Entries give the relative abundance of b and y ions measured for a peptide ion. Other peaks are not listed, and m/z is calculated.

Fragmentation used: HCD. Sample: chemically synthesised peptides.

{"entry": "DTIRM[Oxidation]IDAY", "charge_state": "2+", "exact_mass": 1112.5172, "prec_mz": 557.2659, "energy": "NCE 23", "msms": [[182.081, 999, "y1"], [217.082, 110, "b2"], [253.118, 430, "y2"], [330.166, 10, "b3"], [368.145, 80, "y3"], [373.697, 30, "b6^2"], [431.210, 380, "b7^2"], [449.229, 20, "y7^2"], [466.729, 310, "b8^2"], [486.267, 40, "b4"], [633.302, 60, "b5"], [746.387, 270, "b6"], [784.366, 80, "y6"], [861.413, 539, "b7"], [897.450, 60, "y7"], [932.451, 799, "b8"]]}

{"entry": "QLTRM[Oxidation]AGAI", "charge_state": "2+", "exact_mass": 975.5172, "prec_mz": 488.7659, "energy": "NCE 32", "msms": [[132.102, 999, "y1"], [203.139, 350, "y2"], [242.150, 120, "b2"], [260.160, 40, "y3"], [387.700, 90, "b7^2"], [423.219, 270, "b8^2"], [499.299, 40, "b4"], [634.334, 80, "y6"], [646.334, 50, "b5"], [717.371, 100, "b6"], [735.382, 589, "y7"], [774.393, 220, "b7"], [845.430, 350, "b8"], [848.466, 110, "y8"]]}

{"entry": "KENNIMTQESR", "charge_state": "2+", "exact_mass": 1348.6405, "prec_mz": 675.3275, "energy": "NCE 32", "msms": [[175.119, 160, "y1"], [258.145, 80, "b2"], [262.151, 160, "y2"], [372.188, 80, "b3"], [391.194, 100, "y3"], [486.231, 30, "b4"], [519.252, 100, "y4"], [599.315, 130, "b5"], [620.300, 390, "y5"], [730.355, 40, "b6"], [751.340, 999, "y6"], [864.424, 330, "y7"], [978.467, 230, "y8"], [1092.510, 509, "y9"], [1221.553, 410, "y10"]]}

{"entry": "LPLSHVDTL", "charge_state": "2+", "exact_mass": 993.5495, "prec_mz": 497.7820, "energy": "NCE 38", "msms": [[132.102, 959, "y1"], [211.144, 729, "b2"], [233.150, 999, "y2"], [411.260, 60, "b4"], [432.235, 190, "b8^2"], [441.240, 250, "y8^2"], [447.245, 110, "y4"], [548.319, 110, "b5"], [584.304, 380, "y5"], [671.336, 490, "y6"], [762.414, 160, "b7"], [784.420, 390, "y7"], [863.462, 140, "b8"], [881.473, 470, "y8"]]}

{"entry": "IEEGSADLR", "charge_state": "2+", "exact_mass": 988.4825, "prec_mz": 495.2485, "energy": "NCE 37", "msms": [[175.119, 170, "y1"], [243.134, 220, "b2"], [281.153, 10, "y5^2"], [288.203, 999, "y2"], [403.230, 80, "y3"], [474.267, 60, "y4"], [561.299, 60, "y5"], [618.321, 350, "y6"], [747.363, 539, "y7"], [876.406, 280, "y8"]]}

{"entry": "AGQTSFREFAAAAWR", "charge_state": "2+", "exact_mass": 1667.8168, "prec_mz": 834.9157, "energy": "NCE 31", "msms": [[129.066, 60, "b2"], [175.119, 999, "y1"], [257.124, 120, "b3"], [358.172, 130, "b4"], [361.198, 160, "y2"], [432.235, 180, "y3"], [503.272, 180, "y4"], [548.265, 140, "b10^2"], [574.310, 140, "y5"], [583.783, 270, "b11^2"], [612.817, 80, "y10^2"], [619.302, 140, "b12^2"], [645.347, 300, "y6"], [654.820, 90, "b13^2"], [656.333, 140, "y11^2"], [706.857, 100, "y12^2"], [747.860, 90, "b14^2"], [748.374, 130, "b7"], [792.415, 490, "y7"], [877.416, 160, "b8"], [921.458, 500, "y8"], [1095.522, 170, "b10"], [1166.559, 190, "b11"], [1237.596, 220, "b12"], [1308.633, 709, "b13"], [1494.712, 390, "b14"]]}

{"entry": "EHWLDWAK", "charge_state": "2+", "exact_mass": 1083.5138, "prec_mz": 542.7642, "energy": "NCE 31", "msms": [[147.113, 290, "y1"], [218.150, 190, "y2"], [267.109, 659, "b2"], [404.229, 360, "y3"], [453.188, 190, "b3"], [478.243, 360, "y7^2"], [519.256, 260, "y4"], [566.272, 20, "b4"], [632.340, 390, "y5"], [681.299, 110, "b5"], [818.420, 999, "y6"], [867.378, 50, "b6"], [938.416, 40, "b7"]]}

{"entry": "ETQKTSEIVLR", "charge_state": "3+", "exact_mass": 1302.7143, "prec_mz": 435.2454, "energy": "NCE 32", "msms": [[175.119, 290, "y1"], [194.139, 20, "y3^2"], [231.098, 10, "b2"], [250.681, 20, "y4^2"], [288.203, 460, "y2"], [387.271, 999, "y3"], [473.290, 50, "y8^2"], [500.355, 519, "y4"], [629.398, 160, "y5"], [675.331, 10, "b6"], [716.430, 130, "y6"], [804.373, 30, "b7"], [817.478, 180, "y7"], [945.573, 30, "y8"]]}

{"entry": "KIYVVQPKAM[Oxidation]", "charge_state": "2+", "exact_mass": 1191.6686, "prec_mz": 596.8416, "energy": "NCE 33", "msms": [[166.053, 61, "y1"], [237.090, 133, "y2"], [242.186, 102, "b2"], [365.185, 71, "y3"], [405.250, 51, "b3"], [462.238, 999, "y4"], [504.318, 61, "b4"], [590.297, 82, "y5"], [603.386, 51, "b5"], [689.365, 173, "y6"], [731.445, 61, "b6"], [788.433, 122, "y7"], [951.497, 296, "y8"], [1064.581, 71, "y9"]]}

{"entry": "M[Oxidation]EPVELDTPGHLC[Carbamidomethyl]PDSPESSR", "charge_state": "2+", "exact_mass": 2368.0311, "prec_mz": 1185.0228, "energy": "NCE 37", "msms": [[175.119, 80, "y1"], [262.151, 40, "y2"], [277.085, 160, "b2"], [349.183, 150, "y3"], [374.138, 70, "b3"], [473.206, 60, "b4"], [574.256, 30, "y10^2"], [575.278, 200, "y5"], [602.249, 60, "b5"], [642.786, 40, "y11^2"], [662.310, 999, "y6"], [671.296, 20, "y12^2"], [715.333, 20, "b6"], [719.823, 110, "y13^2"], [770.346, 50, "y14^2"], [777.337, 90, "y7"], [874.390, 430, "y8"], [884.402, 30, "y16^2"], [931.408, 20, "b8"], [948.923, 20, "y17^2"], [1034.421, 320, "y9"], [1046.984, 40, "y19^2"], [1147.505, 230, "y10"], [1284.564, 90, "y11"], [1341.585, 90, "y12"], [1438.638, 380, "y13"], [1495.656, 50, "b13"], [1539.686, 130, "y14"], [1654.713, 70, "y15"], [1767.797, 40, "y16"], [1896.839, 20, "y17"]]}

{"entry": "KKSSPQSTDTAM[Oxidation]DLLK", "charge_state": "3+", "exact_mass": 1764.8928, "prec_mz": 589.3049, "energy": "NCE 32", "msms": [[129.102, 899, "b2^2"], [147.113, 799, "y1"], [216.134, 40, "b4^2"], [257.197, 240, "b2"], [260.197, 480, "y2"], [264.661, 330, "b5^2"], [328.690, 270, "b6^2"], [344.229, 110, "b3"], [353.694, 70, "y6^2"], [372.206, 180, "b7^2"], [373.281, 310, "y3"], [404.218, 170, "y7^2"], [422.730, 120, "b8^2"], [431.261, 330, "b4"], [461.731, 30, "y8^2"], [480.243, 490, "b9^2"], [488.308, 340, "y4"], [512.255, 140, "y9^2"], [528.314, 130, "b5"], [530.767, 60, "b10^2"], [566.286, 170, "b11^2"], [635.343, 589, "y5"], [639.803, 30, "b12^2"], [656.373, 549, "b6"], [668.327, 90, "y12^2"], [697.317, 120, "b13^2"], [706.380, 939, "y6"], [743.405, 599, "b7"], [753.859, 60, "b14^2"], [807.428, 999, "y7"], [819.406, 30, "y15^2"], [844.452, 100, "b8"], [922.455, 979, "y8"], [1023.503, 350, "y9"], [1110.535, 450, "y10"]]}

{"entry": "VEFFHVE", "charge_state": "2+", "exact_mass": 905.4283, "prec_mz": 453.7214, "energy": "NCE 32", "msms": [[148.060, 70, "y1"], [229.118, 450, "b2"], [247.129, 110, "y2"], [339.666, 20, "y5^2"], [376.187, 30, "b3"], [384.188, 999, "y3"], [531.256, 470, "y4"], [660.314, 240, "b5"], [678.325, 390, "y5"], [807.367, 290, "y6"]]}

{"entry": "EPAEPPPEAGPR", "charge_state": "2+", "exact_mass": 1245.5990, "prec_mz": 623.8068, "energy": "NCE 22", "msms": [[298.140, 40, "b3"], [329.193, 20, "y3"], [400.230, 30, "y4"], [410.719, 809, "y8^2"], [427.182, 170, "b4"], [475.241, 30, "y9^2"], [559.285, 30, "y11^2"], [626.326, 30, "y6"], [723.378, 110, "y7"], [820.431, 999, "y8"], [949.474, 20, "y9"], [1020.511, 20, "y10"]]}